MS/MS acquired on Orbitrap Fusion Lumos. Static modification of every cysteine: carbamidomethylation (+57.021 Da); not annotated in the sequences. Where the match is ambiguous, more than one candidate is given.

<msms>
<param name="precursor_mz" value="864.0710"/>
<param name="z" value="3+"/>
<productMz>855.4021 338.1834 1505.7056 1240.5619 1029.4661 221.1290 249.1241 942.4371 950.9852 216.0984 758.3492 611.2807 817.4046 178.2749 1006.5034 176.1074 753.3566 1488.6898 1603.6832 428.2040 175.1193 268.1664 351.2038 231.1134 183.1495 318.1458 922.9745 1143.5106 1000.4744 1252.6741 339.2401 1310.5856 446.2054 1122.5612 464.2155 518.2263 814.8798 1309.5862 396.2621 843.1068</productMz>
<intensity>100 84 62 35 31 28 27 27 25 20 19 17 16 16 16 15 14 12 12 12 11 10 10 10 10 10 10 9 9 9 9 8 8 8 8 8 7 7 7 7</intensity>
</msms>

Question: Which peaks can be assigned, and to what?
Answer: 855.4021 y7 | 338.1834 y2 | 1505.7056 y14-H3PO4 | 1240.5619 y11 | 1029.4661 y9 | 221.1290 a2 | 249.1241 b2 | 942.4371 y8 | 950.9852 y18-H3PO4^2+ | 216.0984 int(SQ) | 758.3492 y6 | 611.2807 y5 | 817.4046 y15-H3PO4^2+ | 753.3566 y14-H3PO4^2+ | 1603.6832 y14 | 428.2040 y7^2+ | 175.1193 y1 | 268.1664 int(GPI) | 231.1134 b2-H2O | 318.1458 b3-H2O | 1143.5106 y10 | 1252.6741 b12-H3PO4 | 339.2401 int(PIK) | 1310.5856 y12-H3PO4 M+1 | 446.2054 b4-H2O | 1122.5612 y21-H3PO4^2+ | 464.2155 b4 | 518.2263 int(PFGTD) | 1309.5862 y12-H3PO4 | 396.2621 int(GPIK)

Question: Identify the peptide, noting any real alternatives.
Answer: FTSQQGPIKPVS[+79.9663]PNSSPFGTDYR
Match confidence: 0.99

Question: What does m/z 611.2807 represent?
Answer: The ion y5 accounts for m/z 611.2807: the last 5 residues (GTDYR), charge 1+.

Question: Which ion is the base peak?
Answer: The peak at m/z 855.4021 is assigned to y7, which represents the last 7 residues (PFGTDYR), charge 1+.